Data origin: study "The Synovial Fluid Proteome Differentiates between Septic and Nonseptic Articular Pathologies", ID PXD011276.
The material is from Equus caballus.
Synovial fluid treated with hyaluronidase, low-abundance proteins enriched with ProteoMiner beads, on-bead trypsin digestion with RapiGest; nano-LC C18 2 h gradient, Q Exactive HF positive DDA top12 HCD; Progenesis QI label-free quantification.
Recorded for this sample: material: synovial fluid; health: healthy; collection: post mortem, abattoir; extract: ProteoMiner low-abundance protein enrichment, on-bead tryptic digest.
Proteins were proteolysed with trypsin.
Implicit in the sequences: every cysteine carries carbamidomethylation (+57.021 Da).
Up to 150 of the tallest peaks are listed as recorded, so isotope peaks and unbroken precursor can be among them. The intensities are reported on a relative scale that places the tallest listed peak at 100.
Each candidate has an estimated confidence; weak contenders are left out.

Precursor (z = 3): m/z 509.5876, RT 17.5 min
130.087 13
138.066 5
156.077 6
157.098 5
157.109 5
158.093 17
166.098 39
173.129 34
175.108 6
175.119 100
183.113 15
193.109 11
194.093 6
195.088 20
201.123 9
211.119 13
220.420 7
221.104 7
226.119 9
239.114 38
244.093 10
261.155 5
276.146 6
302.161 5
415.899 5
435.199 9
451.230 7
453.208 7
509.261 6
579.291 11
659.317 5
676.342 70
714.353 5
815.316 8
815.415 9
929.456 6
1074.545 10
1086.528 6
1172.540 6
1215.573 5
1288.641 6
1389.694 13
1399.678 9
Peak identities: y1 +R (175.119), y3 +FE (451.230), y3(2+) (226.119), y5 +GA (579.291), y6 +P (676.342), y9 +QNR (1074.545), y11 +VD (1288.641), y12 +T (1389.694), b2 +HT (239.114), b4 +VD (453.208), y1-H2O (157.109), y1-NH3 (158.093), y6-NH3 (659.317), y7-NH3 (815.415), y8-NH3 (929.456), y10-NH3 (1172.540), b2-H2O (221.104), b4-H2O (435.199), a2 (211.119), TV-CO internal (173.129), TV-H2O internal (183.113), TV internal (201.123), DQ internal (244.093)
Peptide: HTVDQNRPGAFER
Estimated confidence: 99%
Alternatives: n/a
Formula: C64H99N23O21; Share of listed intensity explained: 70%; Backbone bonds with an ion: 7 of 12; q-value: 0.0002; Protein match: Prolow-density lipoprotein receptor-related protein 1 (LRP1, F6PMY4); Protein positions: 2327-2339; Organism: Equus caballus; Precursor neutral mass: 1525.741 Da; Order taken from the database: V3-D4, Q5-R7, G9-A10, F11-E12